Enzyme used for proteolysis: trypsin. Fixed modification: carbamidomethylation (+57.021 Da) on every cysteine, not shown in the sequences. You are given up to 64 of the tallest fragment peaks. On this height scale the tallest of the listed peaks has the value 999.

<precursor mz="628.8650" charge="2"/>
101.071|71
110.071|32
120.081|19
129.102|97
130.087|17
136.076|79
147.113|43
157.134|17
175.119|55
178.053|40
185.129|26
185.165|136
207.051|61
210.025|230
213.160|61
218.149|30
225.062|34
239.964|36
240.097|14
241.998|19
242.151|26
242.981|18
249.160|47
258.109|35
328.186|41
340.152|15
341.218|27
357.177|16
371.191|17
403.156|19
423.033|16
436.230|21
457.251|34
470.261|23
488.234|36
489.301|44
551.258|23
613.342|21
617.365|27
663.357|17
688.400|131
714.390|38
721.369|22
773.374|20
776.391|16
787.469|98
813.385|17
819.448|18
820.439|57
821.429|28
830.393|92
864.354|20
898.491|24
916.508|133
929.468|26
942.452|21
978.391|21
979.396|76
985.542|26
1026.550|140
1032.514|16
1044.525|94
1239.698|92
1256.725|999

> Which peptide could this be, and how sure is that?
VLQEVAQSAIAK [0.99]

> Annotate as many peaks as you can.
imm(Q) = 101.071, y1-H2O = 129.102, y1-NH3 = 130.087, y1 = 147.113, a2 = 185.165, b2 = 213.160, y2 = 218.149, b3 = 341.218, internal QEV = 357.177, internal LQE = 371.191, b4 = 470.261, y5 = 489.301, y6 = 617.365, y7 = 688.400, y8 = 787.469, y9-H2O = 898.491, y9 = 916.508, y10-H2O = 1026.550, precursor = 1256.725
Further peaks fit a co-eluting peptide: VLDVGCGVGGPAR [z=2] - y1 = 175.119, b3 = 328.186, y5 = 457.251, y7 = 613.342, y8 = 773.374, y9 = 830.393, y10 = 929.468